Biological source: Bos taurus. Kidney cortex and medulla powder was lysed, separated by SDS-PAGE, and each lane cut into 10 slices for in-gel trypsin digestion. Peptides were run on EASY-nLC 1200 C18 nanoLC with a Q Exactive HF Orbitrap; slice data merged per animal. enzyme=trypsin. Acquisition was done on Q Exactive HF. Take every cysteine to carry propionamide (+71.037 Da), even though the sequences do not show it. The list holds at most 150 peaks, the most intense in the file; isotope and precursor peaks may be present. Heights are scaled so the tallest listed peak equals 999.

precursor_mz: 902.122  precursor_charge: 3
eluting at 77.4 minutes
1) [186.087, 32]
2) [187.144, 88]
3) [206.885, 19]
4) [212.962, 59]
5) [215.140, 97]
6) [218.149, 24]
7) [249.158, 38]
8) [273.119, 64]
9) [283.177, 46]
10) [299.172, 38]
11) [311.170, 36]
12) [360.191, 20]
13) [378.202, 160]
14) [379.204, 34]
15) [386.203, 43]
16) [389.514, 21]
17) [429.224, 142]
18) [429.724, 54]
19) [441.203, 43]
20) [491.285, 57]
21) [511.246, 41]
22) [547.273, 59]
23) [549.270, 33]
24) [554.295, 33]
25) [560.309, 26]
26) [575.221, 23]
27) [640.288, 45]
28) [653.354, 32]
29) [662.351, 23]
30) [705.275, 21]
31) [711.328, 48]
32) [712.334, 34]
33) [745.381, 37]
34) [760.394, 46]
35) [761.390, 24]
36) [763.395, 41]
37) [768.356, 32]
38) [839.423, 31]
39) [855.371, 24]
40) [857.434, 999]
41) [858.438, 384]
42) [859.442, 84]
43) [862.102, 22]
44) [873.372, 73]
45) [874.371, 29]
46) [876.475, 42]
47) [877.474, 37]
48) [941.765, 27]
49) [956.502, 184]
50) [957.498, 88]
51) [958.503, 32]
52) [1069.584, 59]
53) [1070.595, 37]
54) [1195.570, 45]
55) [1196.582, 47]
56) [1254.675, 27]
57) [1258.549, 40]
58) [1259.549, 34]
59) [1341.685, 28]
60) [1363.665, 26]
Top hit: TIYISGQLGM(ox)DPASGQLVPGGVAEEAK (near certain, 99%)
Modifications: oxidation on M10
Elemental formula: C117H190N30O41S
Theoretical neutral mass: 2703.3425 Da
Backbone bonds with an ion: 14 of 26
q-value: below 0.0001
Protein match: 2-iminobutanoate/2-iminopropanoate deaminase (RIDA, Q3T114)
Taxon: Bos taurus
Stretches of unproven order: T1-I2, S5-Q7, G9-D11, P12-A13, G15-Q16, G20-V22, A23-E25, A26-K27
Peaks accounted for: 186.087: internal GQ, 187.144: a2, 215.140: b2, 218.149: y2, 273.119: internal SGQ, 299.172: internal GQL, 311.170: internal VPGG, 360.191: b3-H2O, 378.202: b3, 379.204: b3 M+1, 386.203: internal ISGQ, 429.224: y9++, 429.724: y9++ M+1, 491.285: b4, 547.273: y5, 554.295: internal PASGQL, 560.309: b5-H2O, 662.351: y14-H2O++, 745.381: b7-H2O, 760.394: y8, 763.395: b7, 839.423: y9-H2O, 857.434: y9, 858.438: y9 M+1, 859.442: y9 M+2, 876.475: b8, 877.474: b8 M+1, 956.502: y10, 957.498: y10 M+1, 958.503: y10 M+2, 1069.584: y11, 1070.595: y11 M+1, 1195.570: b11, 1196.582: b11 M+1, 1254.675: y13, 1341.685: y14, 1363.665: b13